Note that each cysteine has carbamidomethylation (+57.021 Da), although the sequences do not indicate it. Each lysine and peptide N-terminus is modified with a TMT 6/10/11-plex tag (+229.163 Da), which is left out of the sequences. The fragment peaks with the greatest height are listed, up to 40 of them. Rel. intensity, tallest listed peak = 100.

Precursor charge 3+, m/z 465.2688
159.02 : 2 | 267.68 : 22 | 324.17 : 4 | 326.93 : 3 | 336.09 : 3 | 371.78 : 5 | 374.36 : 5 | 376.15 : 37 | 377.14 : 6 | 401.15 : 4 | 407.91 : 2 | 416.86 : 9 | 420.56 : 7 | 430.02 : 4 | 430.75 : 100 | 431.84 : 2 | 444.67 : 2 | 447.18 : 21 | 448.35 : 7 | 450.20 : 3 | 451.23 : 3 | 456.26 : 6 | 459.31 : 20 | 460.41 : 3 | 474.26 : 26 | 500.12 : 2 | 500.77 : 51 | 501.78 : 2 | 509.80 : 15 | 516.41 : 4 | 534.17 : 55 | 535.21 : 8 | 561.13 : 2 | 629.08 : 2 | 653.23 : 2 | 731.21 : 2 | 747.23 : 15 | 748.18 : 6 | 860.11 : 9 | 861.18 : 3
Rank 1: AMEWISAK
Confidence: 0.99
Mods: only the fixed ones
Formula: C58[13C]8H106N12[15N]2O16S
Matched intensity: 84%
Bond coverage: 5 of 7
From protein: ATP-dependent 6-phosphofructokinase, platelet type (Pfkp, Q9WUA3)
Order not shown by the fragments: A1-E3
Labelled peaks: b5^2 at 430.75, y3 at 534.17, b7-H2O^2 at 500.77, y1 at 376.15, b6^2 at 474.26, y3^2 at 267.68, y2 at 447.18, precursor-H2O^3 at 459.31, b7^2 at 509.80, b4 at 747.23, y5^2 at 416.86, y3 13C at 535.21, y2 13C at 448.35, b4 13C at 748.18, y1 13C at 377.14, y4^2 at 324.17, immonium W at 159.02, b3 at 561.13

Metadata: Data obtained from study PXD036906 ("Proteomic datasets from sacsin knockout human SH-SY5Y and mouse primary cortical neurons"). Species: Mus musculus. Enzymatic digestion was performed using trypsin. Precursors were fragmented using CID. Fragments were measured at unit resolution, so match them within 0.5 m/z.